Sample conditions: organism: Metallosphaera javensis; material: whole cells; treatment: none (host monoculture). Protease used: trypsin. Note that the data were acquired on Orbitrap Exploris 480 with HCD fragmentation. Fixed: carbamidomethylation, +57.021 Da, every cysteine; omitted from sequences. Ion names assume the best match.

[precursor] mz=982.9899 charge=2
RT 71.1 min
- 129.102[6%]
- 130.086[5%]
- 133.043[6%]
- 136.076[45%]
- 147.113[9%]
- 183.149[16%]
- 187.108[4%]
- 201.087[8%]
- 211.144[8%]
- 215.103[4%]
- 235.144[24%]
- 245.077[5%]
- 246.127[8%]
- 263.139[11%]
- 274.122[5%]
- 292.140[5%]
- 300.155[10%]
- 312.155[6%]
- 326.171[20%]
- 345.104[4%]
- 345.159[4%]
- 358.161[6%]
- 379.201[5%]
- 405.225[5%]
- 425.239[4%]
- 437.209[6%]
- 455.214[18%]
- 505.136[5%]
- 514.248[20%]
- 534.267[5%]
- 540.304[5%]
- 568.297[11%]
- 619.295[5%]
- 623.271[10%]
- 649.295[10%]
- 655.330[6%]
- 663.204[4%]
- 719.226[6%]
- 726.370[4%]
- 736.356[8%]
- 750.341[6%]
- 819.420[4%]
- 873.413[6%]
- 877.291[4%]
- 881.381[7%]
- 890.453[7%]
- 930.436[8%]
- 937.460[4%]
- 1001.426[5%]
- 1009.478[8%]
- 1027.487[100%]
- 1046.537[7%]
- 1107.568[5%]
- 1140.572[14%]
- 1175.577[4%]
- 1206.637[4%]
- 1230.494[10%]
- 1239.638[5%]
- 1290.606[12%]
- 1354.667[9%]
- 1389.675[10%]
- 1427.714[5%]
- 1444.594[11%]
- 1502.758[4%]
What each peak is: 147.11 is y1, 619.30 is y5, 890.45 is y8, 1046.54 is y10, 1175.58 is y11, 1290.61 is y12, 1389.68 is y13, 1502.76 is y14, 201.09 is b2, 300.16 is b3, 129.10 is y1-H2O, 130.09 is y1-NH3, 873.41 is y8-NH3, 358.16 is int EDI, 136.08 is imm Y
First choice: EAVYLVDEGVATVEDIDK
Estimated confidence: almost certain, 99%
Modified residues: none; Chemical formula: C86H137N19O33; Explained intensity: 23%; Order not fixed by the main ion series: E1-A2, G9-V10, A11-V13, E14-D17
Probably co-isolated: VYPLDELSACDGGDVDVIPGHIEDTMK/3 at m/z 982.46, with 263.14 is b2, 379.20 is y3, 623.27 is y5, 736.36 is y6, 930.44 is y8, 1027.49 is y9, 1140.57 is y10, 1239.64 is y11, 1354.67 is y12